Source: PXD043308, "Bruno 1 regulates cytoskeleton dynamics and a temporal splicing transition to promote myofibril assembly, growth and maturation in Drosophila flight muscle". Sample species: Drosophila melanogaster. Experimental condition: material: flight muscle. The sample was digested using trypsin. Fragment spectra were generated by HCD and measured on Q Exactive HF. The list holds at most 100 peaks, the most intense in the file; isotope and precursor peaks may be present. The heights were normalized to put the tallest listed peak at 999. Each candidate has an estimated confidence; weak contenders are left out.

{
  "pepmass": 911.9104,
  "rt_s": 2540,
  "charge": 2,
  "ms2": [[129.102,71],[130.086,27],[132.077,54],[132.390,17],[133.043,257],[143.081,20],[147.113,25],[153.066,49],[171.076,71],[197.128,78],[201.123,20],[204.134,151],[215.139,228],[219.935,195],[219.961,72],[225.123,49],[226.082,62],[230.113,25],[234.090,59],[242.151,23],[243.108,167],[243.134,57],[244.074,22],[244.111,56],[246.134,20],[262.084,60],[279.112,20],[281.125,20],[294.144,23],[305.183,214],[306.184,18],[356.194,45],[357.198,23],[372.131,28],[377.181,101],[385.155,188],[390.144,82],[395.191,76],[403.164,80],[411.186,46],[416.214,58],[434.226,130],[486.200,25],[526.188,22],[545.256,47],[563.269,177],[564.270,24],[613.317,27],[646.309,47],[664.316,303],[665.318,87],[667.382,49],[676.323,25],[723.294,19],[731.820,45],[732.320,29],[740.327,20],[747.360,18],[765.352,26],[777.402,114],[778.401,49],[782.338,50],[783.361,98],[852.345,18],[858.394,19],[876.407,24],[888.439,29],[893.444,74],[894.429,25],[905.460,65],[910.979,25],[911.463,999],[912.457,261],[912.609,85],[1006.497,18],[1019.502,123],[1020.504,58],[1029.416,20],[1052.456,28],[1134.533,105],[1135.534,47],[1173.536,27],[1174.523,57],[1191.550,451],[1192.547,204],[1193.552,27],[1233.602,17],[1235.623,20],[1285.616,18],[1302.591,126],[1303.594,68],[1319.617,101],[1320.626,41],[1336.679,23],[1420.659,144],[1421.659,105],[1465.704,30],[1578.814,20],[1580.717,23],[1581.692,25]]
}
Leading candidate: EIC[Carbamidomethyl]TQGDNQLTEETGK - 0.99
Mods: carbamidomethylation on C3
Calculated monoisotopic mass: 1821.8051 Da
Precursor error: +0.6 ppm
Explained intensity: 61%
Bonds covered: 14 of 15
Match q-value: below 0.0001
Measured neutral mass: 1821.806 Da
Residues the ladder does not order: E1-I2
Annotation: y1-H2O (129.10), y1-NH3 (130.09), imm(C(cam)) (133.04), y1 (147.11), y2 (204.13), a2 (215.14), b2-H2O (225.12), TQ internal (230.11), C[Carbamidomethyl]T-CO internal (234.09), QL internal (242.15), NQ internal (243.11), b2 (243.13), C[Carbamidomethyl]T-H2O internal (244.07), NQ internal isotope (244.11), C[Carbamidomethyl]T internal (262.08), y3 (305.18), y3 isotope (306.18), NQL internal (356.19), NQL internal isotope (357.20), C[Carbamidomethyl]TQ-H2O internal (372.13), b3-H2O (385.16), C[Carbamidomethyl]TQ internal (390.14), b3 (403.16), y4-H2O (416.21), y4 (434.23), b4-H2O (486.20), y5-H2O (545.26), y5 (563.27), y5 isotope (564.27), y6-H2O (646.31), y6 (664.32), y6 isotope (665.32), y7 (777.40), y7 isotope (778.40), y14-NH3 2+ (782.34), y8-NH3 (888.44), y8 (905.46), y9 (1019.50), y9 isotope (1020.50), y10 (1134.53), y10 isotope (1135.53), y11-H2O (1173.54), y11-NH3 (1174.52), y11 (1191.55), y11 isotope (1192.55), y11 2nd isotope (1193.55), y12-NH3 (1302.59), y12-NH3 isotope (1303.59), y12 (1319.62), y12 isotope (1320.63), y13 (1420.66), y13 isotope (1421.66)